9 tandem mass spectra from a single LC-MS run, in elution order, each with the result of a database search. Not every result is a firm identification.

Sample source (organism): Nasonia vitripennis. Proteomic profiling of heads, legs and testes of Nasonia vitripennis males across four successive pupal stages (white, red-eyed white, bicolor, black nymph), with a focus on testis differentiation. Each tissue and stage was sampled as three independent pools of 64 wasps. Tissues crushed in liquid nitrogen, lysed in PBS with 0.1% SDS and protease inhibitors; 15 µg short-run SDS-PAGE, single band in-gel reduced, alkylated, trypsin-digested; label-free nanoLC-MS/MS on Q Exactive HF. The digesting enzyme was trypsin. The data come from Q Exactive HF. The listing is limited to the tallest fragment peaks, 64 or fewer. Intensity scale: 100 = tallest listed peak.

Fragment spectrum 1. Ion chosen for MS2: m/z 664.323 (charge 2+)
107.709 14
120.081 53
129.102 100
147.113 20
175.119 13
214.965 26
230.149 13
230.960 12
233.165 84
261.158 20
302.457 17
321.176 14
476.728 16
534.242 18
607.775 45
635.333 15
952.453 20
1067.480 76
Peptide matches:
* LFDTTDKADSSK (near certain)
Formula: C56H90N14O23
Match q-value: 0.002
Precursor neutral mass: 1326.631 Da
Annotation: 120.081 imm F | 129.102 y1-H2O | 147.113 y1 | 233.165 a2 | 261.158 b2 | 321.176 y3 | 476.728 y9^2+ | 534.242 y10^2+ | 607.775 y11^2+ | 635.333 y6 | 952.453 y9 | 1067.480 y10

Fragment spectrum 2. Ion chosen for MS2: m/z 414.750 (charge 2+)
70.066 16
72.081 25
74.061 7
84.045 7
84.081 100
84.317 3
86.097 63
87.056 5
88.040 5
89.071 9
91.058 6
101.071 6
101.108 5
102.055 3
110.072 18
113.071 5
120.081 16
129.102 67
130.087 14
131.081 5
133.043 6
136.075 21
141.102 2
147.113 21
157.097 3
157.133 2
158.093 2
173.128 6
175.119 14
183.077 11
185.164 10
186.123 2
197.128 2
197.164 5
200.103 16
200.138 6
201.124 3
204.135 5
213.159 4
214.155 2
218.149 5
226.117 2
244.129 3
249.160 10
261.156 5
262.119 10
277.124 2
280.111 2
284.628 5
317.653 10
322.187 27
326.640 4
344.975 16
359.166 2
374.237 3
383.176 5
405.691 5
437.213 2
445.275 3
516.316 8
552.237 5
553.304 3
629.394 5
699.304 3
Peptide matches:
* AQIAANLK (likely)
* QAIAIANK (long shot)
Another sequence also explains some of the peaks.
Precursor neutral mass: 827.485 Da
Annotation (top candidate): 84.045 imm Q-NH3 | 84.081 imm K-NH3 | 86.097 imm L/I | 87.056 imm N | 101.071 imm Q | 101.108 imm K | 129.102 y1-H2O | 130.087 y1-NH3 | 147.113 y1 | 183.077 b2-NH3 | 200.103 b2 | 374.237 y3 | 445.275 y4 | 516.316 y5 | 629.394 y6

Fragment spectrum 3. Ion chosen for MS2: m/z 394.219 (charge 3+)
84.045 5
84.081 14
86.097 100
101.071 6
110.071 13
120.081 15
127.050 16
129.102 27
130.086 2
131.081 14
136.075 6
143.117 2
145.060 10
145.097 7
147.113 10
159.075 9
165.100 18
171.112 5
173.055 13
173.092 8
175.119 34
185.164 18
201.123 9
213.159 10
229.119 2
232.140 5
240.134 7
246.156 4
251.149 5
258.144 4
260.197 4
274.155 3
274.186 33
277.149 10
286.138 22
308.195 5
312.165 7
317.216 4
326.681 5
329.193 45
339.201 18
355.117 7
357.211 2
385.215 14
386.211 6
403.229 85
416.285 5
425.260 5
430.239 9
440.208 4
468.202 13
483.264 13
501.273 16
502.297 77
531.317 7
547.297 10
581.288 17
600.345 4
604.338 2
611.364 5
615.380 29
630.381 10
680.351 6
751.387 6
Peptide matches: unknown
Precursor neutral mass: 1179.635 Da
Seems to contain ions of: SAVDVGLK (2+), giving 147.113 y1 | 159.075 b2 | 258.144 b3 | 260.197 y2 | 317.216 y3 | 416.285 y4 | 531.317 y5 | 630.381 y6

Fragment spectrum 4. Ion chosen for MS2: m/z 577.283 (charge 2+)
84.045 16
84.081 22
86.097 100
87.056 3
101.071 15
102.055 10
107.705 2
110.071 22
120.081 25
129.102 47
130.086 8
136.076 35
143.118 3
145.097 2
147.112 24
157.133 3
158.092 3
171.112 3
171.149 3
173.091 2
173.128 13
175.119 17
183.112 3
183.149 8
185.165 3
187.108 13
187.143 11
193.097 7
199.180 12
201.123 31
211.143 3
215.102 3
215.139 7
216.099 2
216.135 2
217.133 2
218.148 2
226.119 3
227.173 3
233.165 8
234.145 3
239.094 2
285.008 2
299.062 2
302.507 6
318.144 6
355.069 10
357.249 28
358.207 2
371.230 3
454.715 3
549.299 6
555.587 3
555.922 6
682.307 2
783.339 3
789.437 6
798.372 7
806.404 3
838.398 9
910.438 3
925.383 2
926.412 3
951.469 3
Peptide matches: unidentified
Precursor neutral mass: 1152.551 Da

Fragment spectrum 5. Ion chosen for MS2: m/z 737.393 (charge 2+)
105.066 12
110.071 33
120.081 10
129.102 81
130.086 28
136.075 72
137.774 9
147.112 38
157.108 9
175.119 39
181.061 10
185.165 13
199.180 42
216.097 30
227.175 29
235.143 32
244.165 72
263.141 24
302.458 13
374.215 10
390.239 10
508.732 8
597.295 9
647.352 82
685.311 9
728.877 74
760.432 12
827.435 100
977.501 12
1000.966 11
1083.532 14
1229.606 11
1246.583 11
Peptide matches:
* RIYVDLPNEQAR (likely)
Precursor neutral mass: 1472.771 Da
Annotation: 136.075 imm Y | 157.108 y1-H2O | 175.119 y1 | 235.143 int. YV-CO | 263.141 int. YV | 374.215 y3 | 647.352 b5 | 728.877 precursor-NH3^2+ | 760.432 b6 | 827.435 y7

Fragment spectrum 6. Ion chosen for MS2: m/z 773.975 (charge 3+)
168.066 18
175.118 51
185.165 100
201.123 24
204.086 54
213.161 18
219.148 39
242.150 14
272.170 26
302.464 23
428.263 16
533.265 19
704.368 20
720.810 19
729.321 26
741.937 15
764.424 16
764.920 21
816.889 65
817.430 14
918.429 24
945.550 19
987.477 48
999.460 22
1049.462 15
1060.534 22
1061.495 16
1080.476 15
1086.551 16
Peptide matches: no reliable match
Precursor neutral mass: 2318.903 Da

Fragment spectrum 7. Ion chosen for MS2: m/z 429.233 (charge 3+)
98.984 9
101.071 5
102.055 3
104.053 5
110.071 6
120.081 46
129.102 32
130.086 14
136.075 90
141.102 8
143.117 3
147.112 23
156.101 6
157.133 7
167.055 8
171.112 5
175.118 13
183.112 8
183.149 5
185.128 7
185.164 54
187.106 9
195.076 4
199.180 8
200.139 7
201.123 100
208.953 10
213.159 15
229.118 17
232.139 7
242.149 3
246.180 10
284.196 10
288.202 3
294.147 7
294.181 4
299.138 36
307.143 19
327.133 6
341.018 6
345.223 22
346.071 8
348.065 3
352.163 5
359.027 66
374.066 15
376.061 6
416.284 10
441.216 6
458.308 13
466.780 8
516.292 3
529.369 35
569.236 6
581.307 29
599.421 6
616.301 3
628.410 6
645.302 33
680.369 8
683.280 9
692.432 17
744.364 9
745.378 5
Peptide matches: unknown
Precursor neutral mass: 1284.677 Da

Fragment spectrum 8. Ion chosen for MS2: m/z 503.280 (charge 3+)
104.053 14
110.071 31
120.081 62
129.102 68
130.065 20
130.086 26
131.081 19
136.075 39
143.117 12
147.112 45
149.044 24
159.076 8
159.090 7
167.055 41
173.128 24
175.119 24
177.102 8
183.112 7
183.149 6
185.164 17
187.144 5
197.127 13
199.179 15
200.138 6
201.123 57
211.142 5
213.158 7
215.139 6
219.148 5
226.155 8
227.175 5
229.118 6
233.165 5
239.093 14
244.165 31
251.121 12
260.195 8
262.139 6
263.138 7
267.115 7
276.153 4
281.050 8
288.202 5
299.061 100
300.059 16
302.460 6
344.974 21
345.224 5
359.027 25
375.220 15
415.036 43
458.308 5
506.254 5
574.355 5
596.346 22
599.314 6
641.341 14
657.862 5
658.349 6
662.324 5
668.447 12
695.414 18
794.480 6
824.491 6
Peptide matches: unknown
Precursor neutral mass: 1506.818 Da

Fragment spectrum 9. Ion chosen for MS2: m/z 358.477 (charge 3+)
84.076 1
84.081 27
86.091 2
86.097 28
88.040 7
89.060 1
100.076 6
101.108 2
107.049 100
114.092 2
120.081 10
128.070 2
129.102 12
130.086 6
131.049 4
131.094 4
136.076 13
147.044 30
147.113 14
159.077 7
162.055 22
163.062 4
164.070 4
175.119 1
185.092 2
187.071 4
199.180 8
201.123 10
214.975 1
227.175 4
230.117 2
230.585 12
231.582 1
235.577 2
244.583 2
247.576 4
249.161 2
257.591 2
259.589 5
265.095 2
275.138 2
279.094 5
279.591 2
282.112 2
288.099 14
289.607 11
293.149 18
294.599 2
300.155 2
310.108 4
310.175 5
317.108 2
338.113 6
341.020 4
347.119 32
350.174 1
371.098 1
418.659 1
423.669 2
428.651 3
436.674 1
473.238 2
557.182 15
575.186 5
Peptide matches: unassigned
Precursor neutral mass: 1072.409 Da